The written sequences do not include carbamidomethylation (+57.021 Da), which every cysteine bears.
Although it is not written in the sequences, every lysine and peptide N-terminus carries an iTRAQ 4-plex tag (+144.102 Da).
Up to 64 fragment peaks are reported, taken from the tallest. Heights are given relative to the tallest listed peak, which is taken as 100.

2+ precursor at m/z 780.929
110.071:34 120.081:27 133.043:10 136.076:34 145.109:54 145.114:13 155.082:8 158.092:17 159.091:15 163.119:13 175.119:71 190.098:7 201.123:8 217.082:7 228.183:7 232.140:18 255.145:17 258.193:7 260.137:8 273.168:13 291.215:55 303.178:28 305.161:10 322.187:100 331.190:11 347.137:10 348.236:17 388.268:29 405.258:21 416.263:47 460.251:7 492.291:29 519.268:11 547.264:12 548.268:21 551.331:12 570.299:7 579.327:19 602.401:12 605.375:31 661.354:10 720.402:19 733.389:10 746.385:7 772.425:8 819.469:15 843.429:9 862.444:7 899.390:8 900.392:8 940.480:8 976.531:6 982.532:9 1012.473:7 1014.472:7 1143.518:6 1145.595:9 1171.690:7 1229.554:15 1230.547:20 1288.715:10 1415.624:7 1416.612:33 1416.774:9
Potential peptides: {"SALYYVDLSGGK": "99%"}
Chemical formula: C66[13C]6H113N15[15N]2O21
Calculated mass: 1559.8439 Da
Backbone bonds with an ion: 11 of 11
Protein match: Acylamino-acid-releasing enzyme (Apeh, Q8R146)
Protein positions: 280-291
Organism: Mus musculus
Order taken from the database: none
Fragment assignments: 136.076 imm Y, 145.109 whole tag, 232.140 b1, 291.215 y1, 303.178 b2, 348.236 y2, 388.268 a3, 405.258 y3, 416.263 b3, 492.291 y4, 551.331 a4, 579.327 b4, 605.375 y5, 720.402 y6, 819.469 y7, 982.532 y8, 1145.595 y9

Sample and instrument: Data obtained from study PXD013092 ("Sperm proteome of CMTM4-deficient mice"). Organism of origin: Mus musculus. Sample conditions: material: sperm; itraq mix: Cmtm4 knockout and wild type. Protease used: trypsin. Acquisition was done on Q Exactive.